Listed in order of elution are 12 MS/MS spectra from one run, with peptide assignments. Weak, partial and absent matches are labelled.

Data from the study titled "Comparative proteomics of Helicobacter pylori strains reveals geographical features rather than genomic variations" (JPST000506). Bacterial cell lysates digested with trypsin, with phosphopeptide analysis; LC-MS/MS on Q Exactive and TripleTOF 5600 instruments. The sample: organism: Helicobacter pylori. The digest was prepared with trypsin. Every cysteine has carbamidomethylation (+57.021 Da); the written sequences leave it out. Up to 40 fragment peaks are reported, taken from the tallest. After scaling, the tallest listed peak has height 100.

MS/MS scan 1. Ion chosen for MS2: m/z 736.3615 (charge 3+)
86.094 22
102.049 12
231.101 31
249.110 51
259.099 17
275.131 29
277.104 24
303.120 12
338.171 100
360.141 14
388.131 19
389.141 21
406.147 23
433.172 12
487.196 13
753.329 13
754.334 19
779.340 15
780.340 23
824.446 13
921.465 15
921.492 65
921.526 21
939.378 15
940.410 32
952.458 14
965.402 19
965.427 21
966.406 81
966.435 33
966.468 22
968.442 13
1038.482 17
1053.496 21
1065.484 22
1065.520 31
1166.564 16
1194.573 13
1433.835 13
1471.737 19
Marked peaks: no ion series assigned
Candidates: unidentified

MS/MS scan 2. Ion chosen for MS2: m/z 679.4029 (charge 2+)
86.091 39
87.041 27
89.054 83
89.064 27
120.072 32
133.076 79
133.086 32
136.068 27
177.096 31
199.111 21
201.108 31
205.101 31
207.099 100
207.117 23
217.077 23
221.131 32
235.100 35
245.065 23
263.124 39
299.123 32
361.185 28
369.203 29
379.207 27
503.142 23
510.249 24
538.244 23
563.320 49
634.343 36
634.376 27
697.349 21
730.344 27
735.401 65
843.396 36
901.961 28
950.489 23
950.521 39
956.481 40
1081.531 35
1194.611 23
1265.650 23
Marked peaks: no ion series assigned
Candidates: unidentified

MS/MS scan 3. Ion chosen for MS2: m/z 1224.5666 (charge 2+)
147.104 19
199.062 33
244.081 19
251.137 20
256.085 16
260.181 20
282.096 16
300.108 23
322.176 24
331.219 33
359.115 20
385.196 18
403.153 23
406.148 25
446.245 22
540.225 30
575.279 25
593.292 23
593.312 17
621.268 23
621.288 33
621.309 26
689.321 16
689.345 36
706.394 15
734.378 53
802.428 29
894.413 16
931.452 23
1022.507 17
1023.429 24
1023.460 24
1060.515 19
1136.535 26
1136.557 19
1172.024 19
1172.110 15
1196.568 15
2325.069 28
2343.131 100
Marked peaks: no ion series assigned
Candidates: none found

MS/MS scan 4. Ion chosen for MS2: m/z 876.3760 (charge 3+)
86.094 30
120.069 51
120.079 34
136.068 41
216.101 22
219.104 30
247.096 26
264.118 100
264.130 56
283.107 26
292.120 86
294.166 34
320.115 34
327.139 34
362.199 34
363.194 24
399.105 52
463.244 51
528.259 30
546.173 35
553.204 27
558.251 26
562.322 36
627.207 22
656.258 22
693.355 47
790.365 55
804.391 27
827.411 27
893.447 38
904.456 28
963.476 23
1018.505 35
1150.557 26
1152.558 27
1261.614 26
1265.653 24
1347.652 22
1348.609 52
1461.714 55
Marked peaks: no ion series assigned
Candidates: unknown

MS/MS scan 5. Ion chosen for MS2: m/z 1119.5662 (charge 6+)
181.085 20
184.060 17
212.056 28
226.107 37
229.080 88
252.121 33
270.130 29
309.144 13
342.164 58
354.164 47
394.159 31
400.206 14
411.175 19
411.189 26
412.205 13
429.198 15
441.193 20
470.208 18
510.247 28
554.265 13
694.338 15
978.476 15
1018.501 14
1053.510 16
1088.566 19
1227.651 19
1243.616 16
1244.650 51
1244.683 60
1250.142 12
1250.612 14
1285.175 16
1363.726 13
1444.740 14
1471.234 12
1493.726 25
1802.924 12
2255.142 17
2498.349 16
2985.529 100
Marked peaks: no ion series assigned
Candidates: unidentified

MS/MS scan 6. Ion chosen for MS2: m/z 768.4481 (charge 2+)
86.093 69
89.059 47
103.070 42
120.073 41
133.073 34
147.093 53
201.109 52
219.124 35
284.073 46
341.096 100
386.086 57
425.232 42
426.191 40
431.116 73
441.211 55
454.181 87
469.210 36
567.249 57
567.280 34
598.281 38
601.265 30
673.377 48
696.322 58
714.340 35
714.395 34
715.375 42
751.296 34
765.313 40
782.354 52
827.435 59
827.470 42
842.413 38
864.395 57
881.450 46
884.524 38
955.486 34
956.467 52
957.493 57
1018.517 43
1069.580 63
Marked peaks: no ion series assigned
Candidates: not identified

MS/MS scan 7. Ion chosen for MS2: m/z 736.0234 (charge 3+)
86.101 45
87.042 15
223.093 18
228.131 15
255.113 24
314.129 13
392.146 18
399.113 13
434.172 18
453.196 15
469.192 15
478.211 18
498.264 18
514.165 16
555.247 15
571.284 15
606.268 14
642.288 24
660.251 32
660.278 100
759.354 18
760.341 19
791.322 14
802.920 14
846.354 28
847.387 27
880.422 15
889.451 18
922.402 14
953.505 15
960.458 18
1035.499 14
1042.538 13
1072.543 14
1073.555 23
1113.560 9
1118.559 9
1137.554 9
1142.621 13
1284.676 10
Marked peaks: no ion series assigned
Candidates: no peptide assigned

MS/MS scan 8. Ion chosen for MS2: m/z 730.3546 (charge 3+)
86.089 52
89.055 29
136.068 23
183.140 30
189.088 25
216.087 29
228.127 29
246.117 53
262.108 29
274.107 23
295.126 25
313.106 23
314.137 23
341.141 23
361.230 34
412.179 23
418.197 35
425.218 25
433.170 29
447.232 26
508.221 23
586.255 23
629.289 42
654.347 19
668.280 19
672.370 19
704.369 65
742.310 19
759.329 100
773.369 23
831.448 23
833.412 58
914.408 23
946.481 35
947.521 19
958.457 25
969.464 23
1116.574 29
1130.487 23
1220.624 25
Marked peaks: 246.117 a_2 | 274.107 b_2 | 341.141 internal NEP | 361.230 y_3 | 704.369 y_6 | 742.310 b_6-NH3 | 759.329 b_6 | 833.412 y_7 | 946.481 y_8 | 969.464 b_8
Candidates:
* CIELNEPICILEDDITLK at M+1 [0.60]
* CIELDEPICILEDDITLK [0.25]

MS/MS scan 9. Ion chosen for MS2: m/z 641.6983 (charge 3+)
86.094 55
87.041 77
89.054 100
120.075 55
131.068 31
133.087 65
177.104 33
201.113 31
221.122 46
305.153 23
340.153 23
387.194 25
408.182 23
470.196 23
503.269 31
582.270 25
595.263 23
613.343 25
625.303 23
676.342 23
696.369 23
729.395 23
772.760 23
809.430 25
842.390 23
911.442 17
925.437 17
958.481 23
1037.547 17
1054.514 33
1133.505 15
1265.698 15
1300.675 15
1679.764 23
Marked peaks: no ion series assigned
Candidates: none found

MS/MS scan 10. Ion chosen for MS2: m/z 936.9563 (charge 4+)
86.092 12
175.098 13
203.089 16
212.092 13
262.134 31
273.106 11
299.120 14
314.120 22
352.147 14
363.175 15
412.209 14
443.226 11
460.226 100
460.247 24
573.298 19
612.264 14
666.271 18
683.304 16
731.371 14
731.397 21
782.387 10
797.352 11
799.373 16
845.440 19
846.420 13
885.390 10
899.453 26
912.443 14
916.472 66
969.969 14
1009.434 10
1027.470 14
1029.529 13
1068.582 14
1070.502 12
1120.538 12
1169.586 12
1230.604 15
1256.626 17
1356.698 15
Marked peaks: 262.134 y_2 | 363.175 y_3 | 443.226 y_4-NH3 | 460.247 y_4 | 797.352 b_8-NH3 | 885.390 b_9 | 1169.586 y_11-NH3 | 1256.626 y_12-NH3
Candidates:
* TTPNSANQAVSSALSSAVGMWQVIASNLANNSLPTDK [0.60]
* something else [0.40]

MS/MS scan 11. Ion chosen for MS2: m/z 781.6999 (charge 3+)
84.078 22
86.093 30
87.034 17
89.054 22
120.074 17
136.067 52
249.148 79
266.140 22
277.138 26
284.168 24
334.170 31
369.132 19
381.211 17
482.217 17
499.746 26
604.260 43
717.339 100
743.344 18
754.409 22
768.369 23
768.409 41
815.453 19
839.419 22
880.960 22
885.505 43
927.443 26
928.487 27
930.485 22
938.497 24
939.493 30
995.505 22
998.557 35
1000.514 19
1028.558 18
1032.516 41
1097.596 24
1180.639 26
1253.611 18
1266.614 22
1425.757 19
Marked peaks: no ion series assigned
Candidates: not identified

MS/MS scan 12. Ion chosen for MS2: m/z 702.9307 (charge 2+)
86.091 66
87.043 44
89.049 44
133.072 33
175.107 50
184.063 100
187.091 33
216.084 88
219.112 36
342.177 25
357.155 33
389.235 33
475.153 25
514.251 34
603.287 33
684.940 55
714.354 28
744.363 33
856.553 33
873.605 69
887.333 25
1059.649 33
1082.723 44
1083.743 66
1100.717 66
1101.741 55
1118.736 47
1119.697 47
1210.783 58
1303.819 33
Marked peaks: no ion series assigned
Candidates: no peptide assigned